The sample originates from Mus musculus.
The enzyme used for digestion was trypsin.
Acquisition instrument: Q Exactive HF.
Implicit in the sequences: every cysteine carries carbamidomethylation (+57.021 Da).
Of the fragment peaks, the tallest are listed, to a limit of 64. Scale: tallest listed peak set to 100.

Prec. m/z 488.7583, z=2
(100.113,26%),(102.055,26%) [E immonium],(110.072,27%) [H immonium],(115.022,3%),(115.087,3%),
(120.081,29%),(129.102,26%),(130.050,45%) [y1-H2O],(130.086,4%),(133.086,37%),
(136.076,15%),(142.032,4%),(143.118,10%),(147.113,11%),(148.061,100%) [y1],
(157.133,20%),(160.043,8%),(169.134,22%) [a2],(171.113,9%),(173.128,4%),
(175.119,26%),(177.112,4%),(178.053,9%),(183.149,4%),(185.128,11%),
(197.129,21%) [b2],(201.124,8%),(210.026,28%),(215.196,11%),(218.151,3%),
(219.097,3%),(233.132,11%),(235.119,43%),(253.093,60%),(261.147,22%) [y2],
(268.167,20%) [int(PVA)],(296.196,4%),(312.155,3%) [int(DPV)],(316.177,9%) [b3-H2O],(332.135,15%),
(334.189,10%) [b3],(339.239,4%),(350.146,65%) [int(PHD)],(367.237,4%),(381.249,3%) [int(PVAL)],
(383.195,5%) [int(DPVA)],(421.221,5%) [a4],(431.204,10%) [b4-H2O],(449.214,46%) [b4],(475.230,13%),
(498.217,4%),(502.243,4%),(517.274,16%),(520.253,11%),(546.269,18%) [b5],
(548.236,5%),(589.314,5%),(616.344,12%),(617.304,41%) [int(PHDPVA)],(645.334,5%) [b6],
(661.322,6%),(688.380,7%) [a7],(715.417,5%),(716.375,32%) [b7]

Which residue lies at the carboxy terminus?
Glutamate, i.e. E.

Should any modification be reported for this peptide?
No modifications to list.

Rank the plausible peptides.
{"VPHDPVALE": "99%"}

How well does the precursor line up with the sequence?
That is an error of -0.5 ppm, since the calculated m/z is 488.7585.

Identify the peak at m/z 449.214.
The peak at m/z 449.214 is assigned to b4, which represents the first 4 residues (VPHD), charge 1+.

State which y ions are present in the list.
y1 and y2.